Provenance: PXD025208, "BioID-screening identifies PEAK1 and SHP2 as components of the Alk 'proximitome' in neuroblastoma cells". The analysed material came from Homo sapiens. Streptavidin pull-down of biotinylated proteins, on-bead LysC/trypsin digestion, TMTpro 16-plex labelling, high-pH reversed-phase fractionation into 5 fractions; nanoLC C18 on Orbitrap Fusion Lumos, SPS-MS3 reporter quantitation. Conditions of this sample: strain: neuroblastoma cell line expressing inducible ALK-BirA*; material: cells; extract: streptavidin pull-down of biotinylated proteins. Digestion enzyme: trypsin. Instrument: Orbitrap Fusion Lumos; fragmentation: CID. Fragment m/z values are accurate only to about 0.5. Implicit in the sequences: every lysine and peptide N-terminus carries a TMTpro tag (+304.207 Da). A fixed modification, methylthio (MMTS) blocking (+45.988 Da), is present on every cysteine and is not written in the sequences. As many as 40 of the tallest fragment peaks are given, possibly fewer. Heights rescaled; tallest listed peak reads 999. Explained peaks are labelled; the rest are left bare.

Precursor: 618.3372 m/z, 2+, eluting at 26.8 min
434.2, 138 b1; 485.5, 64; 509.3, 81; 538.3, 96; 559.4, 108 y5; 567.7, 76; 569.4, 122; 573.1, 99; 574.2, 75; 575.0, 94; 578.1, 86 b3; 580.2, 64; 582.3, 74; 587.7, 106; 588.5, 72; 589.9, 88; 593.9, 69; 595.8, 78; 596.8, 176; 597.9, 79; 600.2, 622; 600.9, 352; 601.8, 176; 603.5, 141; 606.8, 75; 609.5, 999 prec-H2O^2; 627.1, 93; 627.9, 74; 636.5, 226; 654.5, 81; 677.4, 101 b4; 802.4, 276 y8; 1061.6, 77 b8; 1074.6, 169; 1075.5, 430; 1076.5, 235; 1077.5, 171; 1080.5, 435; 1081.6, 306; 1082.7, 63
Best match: EGSVGQQAR
Probability: 95%
Not ruled out: none in contention
Modified residues: only the fixed ones
Calculated monoisotopic mass: 1234.6591 Da
Precursor mass error: +0.6 ppm
Explained intensity: 26%
Cleavages seen: 4 of 8
Species: Homo sapiens
Observed mass: 1234.660 Da